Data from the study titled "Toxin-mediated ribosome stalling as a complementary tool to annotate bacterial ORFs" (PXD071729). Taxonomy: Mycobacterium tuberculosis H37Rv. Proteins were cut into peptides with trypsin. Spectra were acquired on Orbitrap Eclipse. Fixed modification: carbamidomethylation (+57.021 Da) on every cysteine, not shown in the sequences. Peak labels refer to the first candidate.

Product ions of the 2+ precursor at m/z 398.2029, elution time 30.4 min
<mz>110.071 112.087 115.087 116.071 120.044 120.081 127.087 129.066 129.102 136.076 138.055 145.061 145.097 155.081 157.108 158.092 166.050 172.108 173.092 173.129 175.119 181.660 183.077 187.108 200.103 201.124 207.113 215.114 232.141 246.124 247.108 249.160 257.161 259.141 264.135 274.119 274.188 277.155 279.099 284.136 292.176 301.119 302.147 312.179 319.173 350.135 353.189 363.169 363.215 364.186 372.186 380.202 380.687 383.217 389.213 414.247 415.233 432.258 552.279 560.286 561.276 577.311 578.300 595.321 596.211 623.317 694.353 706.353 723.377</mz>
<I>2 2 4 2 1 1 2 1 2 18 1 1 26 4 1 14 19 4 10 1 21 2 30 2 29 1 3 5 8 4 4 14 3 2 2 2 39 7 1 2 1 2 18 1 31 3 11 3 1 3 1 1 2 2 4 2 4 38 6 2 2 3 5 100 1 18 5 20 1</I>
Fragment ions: imm. R-NH3 112.087; imm. Y 136.076; a2 145.097; b2-H2O 155.081; y1-H2O 157.108; y1-NH3 158.092; b2 173.092; y1 175.119; y2-NH3 257.161; y2 274.188; internal-AYD 350.135; y3-NH3 372.186; y3 389.213; y4 552.279; y5 623.317; y6 694.353
What it could be:
1) TAAYDVR, 99%
Molecular formula: C34H54N10O12
Calculated mass: 794.3923 Da
Explained intensity: 30%
From protein: Possible exported protein (Rv0633c, P96923)
Protein's organism: Mycobacterium tuberculosis
Measured neutral mass: 794.391 Da
Residues the ladder does not order: none
Probable second peptide in the scan: AQYLSGR, charge 2, m/z 397.71; its peaks: b2 200.103; y2 232.141; y3 319.173; b3 363.169; y4 432.258; y5 595.321; y6 723.377